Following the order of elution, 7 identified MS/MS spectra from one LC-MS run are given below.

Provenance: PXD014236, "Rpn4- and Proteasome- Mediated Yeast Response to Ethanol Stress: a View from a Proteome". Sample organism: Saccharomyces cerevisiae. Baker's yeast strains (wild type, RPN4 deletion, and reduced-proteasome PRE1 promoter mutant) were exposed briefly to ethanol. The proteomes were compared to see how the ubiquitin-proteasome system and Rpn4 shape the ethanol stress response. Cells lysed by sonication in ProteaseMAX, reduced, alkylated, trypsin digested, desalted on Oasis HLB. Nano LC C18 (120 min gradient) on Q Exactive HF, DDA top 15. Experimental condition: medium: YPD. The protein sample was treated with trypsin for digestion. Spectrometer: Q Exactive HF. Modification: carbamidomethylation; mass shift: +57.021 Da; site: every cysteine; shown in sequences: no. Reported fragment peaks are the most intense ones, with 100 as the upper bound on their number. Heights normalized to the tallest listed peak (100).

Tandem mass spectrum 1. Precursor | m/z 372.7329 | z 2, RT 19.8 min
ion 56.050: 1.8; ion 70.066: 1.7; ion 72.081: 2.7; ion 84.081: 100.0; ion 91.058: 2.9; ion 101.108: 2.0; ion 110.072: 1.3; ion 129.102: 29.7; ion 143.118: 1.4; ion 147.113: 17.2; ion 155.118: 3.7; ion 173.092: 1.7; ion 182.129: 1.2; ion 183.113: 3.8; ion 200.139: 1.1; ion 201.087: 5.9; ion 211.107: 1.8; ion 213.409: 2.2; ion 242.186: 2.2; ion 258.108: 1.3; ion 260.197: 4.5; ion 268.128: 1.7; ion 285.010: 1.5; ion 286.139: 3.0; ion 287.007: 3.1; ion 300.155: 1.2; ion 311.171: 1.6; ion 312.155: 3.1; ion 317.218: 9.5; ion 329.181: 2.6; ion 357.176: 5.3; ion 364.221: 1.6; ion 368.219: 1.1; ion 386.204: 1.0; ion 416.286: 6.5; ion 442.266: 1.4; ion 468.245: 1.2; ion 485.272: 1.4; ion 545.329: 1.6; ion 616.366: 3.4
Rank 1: KAEVGLK (0.99)
Interpreted peaks: 72.08 V immonium; 84.08 K-NH3 immonium; 101.11 a1; 129.10 y1-H2O; 147.11 y1; 182.13 b2-H2O; 183.11 b2-NH3; 200.14 b2; 242.19 y2-H2O; 260.20 y2; 268.13 internal-EVG-H2O; 286.14 internal-EVG; 300.16 internal-AEV; 311.17 b3-H2O; 312.16 b3-NH3; 317.22 y3; 329.18 b3; 357.18 internal-AEVG; 364.22 parent-NH3++; 416.29 y4; 468.25 b5-NH3; 485.27 b5; 545.33 y5; 616.37 y6

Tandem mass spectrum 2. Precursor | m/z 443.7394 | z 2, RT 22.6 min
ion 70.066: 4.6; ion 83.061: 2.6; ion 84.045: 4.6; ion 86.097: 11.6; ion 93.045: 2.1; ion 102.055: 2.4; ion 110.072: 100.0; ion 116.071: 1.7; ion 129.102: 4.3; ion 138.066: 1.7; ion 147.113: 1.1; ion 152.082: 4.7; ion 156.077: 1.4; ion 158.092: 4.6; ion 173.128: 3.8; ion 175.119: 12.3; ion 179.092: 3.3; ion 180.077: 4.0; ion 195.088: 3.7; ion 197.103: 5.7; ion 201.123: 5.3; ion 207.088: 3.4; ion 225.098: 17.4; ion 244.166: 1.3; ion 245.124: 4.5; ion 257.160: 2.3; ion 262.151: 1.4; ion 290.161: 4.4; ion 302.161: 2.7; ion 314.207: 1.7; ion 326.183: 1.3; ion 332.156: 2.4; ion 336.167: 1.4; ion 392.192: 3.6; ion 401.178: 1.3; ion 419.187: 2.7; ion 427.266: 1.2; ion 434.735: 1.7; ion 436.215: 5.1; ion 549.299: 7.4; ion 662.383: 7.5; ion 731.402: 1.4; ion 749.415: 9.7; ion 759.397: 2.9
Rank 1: HSILSSSR (0.99)
Interpreted peaks: 86.10 L/I immonium; 110.07 H immonium; 158.09 y1-NH3; 173.13 internal-SI-CO; 175.12 y1; 197.10 a2; 201.12 internal-SI; 207.09 b2-H2O; 225.10 b2; 245.12 y2-NH3; 262.15 y2; 314.21 internal-SIL; 332.16 y3-NH3; 419.19 y4-NH3; 434.74 parent-H2O++; 436.22 y4; 549.30 y5; 662.38 y6; 731.40 y7-H2O; 749.42 y7

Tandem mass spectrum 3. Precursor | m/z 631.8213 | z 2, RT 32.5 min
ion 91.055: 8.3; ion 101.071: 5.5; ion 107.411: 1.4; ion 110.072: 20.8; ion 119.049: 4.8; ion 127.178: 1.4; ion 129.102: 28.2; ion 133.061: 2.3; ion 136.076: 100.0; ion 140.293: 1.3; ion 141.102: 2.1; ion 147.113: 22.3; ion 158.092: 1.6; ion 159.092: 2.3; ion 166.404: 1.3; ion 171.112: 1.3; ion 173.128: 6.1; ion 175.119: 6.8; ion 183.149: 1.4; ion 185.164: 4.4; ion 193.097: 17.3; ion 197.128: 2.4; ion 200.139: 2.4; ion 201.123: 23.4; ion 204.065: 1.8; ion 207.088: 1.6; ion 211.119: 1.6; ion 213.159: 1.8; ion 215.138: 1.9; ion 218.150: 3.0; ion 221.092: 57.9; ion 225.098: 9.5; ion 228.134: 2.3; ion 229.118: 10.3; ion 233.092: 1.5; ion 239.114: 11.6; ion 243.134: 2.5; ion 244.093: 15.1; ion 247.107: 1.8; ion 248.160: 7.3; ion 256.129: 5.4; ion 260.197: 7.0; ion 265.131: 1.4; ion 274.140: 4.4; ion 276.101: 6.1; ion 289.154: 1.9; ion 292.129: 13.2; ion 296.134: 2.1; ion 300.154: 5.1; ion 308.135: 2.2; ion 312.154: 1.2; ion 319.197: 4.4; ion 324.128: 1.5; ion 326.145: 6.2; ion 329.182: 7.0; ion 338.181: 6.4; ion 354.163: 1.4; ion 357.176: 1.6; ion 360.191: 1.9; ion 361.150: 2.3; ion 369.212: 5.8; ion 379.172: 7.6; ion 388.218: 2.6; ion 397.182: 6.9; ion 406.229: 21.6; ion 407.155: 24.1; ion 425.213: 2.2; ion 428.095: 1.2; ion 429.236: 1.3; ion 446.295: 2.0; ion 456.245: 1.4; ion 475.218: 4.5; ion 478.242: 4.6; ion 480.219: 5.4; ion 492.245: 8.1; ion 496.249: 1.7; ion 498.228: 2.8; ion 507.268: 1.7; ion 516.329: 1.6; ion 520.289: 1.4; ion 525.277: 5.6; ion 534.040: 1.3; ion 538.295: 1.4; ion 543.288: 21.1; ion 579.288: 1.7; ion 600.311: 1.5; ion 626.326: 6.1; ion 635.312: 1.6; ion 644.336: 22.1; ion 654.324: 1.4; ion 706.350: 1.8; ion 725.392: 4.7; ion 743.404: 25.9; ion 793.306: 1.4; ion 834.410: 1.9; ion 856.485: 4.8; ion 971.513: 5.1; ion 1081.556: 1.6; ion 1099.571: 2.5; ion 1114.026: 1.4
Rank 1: YGADIVTHSATK (0.99)
Interpreted peaks: 110.07 H immonium; 129.10 y1-H2O; 136.08 Y immonium; 147.11 y1; 173.13 internal-VT-CO; 185.16 internal-IV-CO; 193.10 a2; 201.12 internal-VT; 207.09 internal-HS-H2O; 211.12 internal-TH-CO; 213.16 internal-IV; 221.09 b2; 225.10 internal-HS; 229.12 internal-DI; 239.11 internal-TH; 244.09 internal-GAD; 248.16 y2; 292.13 b3; 296.13 internal-HSA; 300.15 internal-ADI; 308.14 internal-THS-H2O; 319.20 y3; 326.15 internal-THS; 338.18 internal-VTH; 357.18 internal-GADI; 388.22 y4-H2O; 397.18 internal-THSA; 406.23 y4; 407.16 b4; 425.21 internal-VTHS; 429.24 internal-DIVT; 525.28 y5-H2O; 543.29 y5; 626.33 y6-H2O; 644.34 y6; 725.39 y7-H2O; 743.40 y7; 856.49 y8; 971.51 y9; 1081.56 y11-H2O; 1099.57 y11

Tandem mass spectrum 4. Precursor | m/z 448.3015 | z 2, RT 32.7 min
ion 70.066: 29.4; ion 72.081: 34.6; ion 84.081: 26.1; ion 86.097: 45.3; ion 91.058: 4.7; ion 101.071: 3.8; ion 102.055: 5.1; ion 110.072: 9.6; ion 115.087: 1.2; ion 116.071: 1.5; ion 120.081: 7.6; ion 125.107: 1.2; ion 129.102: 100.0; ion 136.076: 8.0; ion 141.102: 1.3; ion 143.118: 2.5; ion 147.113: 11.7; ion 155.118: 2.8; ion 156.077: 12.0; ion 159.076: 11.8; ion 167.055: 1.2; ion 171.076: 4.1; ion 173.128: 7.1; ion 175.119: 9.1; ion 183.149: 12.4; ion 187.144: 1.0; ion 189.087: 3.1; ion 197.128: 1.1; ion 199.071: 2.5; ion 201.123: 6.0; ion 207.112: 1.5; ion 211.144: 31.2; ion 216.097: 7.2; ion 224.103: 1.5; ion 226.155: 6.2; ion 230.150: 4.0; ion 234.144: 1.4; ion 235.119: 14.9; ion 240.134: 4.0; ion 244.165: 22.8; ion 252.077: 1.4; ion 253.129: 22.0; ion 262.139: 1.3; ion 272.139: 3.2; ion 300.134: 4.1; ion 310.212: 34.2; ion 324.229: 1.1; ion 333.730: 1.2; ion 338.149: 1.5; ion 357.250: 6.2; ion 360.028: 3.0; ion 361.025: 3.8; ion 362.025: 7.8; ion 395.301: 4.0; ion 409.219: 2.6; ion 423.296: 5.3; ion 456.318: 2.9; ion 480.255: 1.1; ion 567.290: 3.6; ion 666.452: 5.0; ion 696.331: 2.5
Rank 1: TKPLVLPK (0.95)
Interpreted peaks: 70.07 P immonium; 72.08 V immonium; 84.08 K-NH3 immonium; 86.10 L/I immonium; 129.10 y1-H2O; 147.11 y1; 226.16 y2-H2O; 230.15 b2; 244.17 y2; 310.21 internal-PLV; 333.73 y6++; 357.25 y3; 423.30 internal-PLVL; 456.32 y4; 666.45 y6

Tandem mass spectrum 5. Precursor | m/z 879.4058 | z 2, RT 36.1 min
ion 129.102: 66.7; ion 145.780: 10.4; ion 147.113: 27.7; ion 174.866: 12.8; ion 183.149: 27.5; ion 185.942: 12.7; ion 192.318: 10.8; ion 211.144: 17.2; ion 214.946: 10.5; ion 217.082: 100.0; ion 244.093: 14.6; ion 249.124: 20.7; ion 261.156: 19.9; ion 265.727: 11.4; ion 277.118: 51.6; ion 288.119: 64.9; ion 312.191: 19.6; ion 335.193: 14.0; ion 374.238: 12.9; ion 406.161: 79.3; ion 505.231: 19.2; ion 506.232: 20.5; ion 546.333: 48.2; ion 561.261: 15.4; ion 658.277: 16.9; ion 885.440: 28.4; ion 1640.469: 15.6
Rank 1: TDAVNSGNNPLNGNENK (0.90)
Interpreted peaks: 129.10 y1-H2O; 147.11 y1; 217.08 b2; 261.16 y2; 288.12 b3; 561.26 y5; 658.28 y6-NH3; 885.44 y8

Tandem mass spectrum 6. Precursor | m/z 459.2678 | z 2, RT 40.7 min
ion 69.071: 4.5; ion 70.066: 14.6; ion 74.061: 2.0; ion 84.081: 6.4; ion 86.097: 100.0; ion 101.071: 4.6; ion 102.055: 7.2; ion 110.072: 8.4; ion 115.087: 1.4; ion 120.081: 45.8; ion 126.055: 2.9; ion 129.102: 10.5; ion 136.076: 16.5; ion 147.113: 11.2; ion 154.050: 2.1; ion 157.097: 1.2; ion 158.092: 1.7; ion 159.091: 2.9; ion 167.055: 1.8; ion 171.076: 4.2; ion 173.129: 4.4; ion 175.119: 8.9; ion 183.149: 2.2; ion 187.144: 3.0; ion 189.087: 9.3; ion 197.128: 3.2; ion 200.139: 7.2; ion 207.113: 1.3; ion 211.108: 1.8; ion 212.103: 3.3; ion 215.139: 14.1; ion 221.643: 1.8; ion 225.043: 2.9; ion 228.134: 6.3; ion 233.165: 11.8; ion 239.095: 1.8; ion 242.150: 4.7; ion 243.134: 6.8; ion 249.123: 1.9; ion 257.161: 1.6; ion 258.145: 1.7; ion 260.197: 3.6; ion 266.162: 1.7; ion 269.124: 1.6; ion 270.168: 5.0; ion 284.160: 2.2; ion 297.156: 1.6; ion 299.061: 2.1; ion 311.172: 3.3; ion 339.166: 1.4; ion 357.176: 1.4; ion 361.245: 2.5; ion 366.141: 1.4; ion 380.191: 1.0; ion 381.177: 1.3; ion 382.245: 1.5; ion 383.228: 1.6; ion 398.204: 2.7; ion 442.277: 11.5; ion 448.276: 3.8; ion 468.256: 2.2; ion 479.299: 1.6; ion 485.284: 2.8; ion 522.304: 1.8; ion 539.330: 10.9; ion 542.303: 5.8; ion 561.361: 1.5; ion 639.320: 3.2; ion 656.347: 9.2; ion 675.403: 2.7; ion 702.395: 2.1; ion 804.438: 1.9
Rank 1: IENLSTLK (0.99)
Interpreted peaks: 74.06 T immonium; 84.08 K-NH3 immonium; 86.10 L/I immonium; 102.06 E immonium; 129.10 y1-H2O; 147.11 y1; 215.14 a2; 243.13 b2; 260.20 y2; 339.17 b3-H2O; 357.18 b3; 361.25 y3; 448.28 y4; 561.36 y5; 675.40 y6; 804.44 y7

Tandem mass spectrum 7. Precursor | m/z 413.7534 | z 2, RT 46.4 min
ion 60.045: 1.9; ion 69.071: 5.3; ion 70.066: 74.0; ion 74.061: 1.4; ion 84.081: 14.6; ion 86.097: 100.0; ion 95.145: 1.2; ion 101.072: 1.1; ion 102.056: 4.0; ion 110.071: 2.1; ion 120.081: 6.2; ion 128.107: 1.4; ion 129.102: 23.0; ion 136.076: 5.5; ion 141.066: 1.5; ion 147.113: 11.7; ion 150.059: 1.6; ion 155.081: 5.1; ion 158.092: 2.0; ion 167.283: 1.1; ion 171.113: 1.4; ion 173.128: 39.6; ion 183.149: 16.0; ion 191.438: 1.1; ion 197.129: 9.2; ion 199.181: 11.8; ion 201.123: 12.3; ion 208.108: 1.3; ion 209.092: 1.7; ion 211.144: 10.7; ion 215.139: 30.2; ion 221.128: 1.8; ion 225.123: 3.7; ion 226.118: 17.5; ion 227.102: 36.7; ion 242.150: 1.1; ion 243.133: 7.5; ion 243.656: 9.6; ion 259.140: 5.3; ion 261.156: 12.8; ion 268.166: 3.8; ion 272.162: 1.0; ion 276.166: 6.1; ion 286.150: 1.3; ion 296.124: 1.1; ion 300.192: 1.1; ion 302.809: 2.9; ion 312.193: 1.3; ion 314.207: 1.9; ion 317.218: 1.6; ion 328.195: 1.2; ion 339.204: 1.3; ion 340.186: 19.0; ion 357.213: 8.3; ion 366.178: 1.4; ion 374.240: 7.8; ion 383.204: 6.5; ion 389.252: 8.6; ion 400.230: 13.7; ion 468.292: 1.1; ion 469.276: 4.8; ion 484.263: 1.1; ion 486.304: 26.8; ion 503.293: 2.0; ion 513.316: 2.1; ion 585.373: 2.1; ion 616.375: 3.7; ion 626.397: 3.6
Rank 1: IPEILNK (0.95)
Interpreted peaks: 70.07 P immonium; 84.08 K-NH3 immonium; 86.10 L/I immonium; 102.06 E immonium; 129.10 y1-H2O; 147.11 y1; 183.15 a2; 209.09 internal-PE-H2O; 211.14 b2; 215.14 internal-EI-CO; 225.12 internal-EI-H2O; 227.10 internal-PE; 243.13 internal-EI; 261.16 y2; 312.19 a3; 340.19 b3; 357.21 y6++; 374.24 y3